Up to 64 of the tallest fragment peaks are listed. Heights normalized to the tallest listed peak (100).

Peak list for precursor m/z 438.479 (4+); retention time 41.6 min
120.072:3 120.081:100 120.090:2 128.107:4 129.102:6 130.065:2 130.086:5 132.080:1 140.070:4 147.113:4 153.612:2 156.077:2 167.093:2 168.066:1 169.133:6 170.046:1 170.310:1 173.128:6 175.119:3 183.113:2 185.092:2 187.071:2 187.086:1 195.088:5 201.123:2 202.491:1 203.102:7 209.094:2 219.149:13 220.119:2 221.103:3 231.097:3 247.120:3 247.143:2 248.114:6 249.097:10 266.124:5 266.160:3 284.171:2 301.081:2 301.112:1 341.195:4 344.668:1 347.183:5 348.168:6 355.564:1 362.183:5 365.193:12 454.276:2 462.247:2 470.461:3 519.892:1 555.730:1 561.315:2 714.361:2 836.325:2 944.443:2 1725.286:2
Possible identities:
1) QHVPVFVTEEMIGHK: high, 99%
PTMs: none
Share of listed intensity explained: 76%
Backbone bonds with an ion: 10 of 14
Protein match: Small ribosomal subunit protein uS19 (rpsS, A0A081LMB2)
Peak labels: 147.113 y1; 284.171 y2; 341.195 y3; 454.276 y4; 714.361 y6; 944.443 y8; 266.124 b2; 365.193 b3; 462.247 b4; 561.315 b5; 129.102 y1-H2O; 130.086 y1-NH3; 266.160 y2-H2O; 248.114 b2-H2O; 249.097 b2-NH3; 347.183 b3-H2O; 348.168 b3-NH3; 167.093 int(GH-CO); 173.128 int(VT-CO); 183.113 int(VT-H2O); 195.088 int(GH); 201.123 int(VT); 203.102 int(TE-CO); 219.149 int(VF-CO); 231.097 int(TE); 247.143 int(VF); 120.081 imm F

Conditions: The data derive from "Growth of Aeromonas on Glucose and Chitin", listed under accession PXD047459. Species listed for the study: Aeromonas bestiarum and Aeromonas rivuli. Experimental condition: strain: DSM 13956; material: culture supernatant (secretome); medium: M9 minimal medium with amorphous chitin 0.5 g/L. The proteins were cleaved with trypsin. The mass spectrometer used was Q Exactive HF, with HCD as the fragmentation method.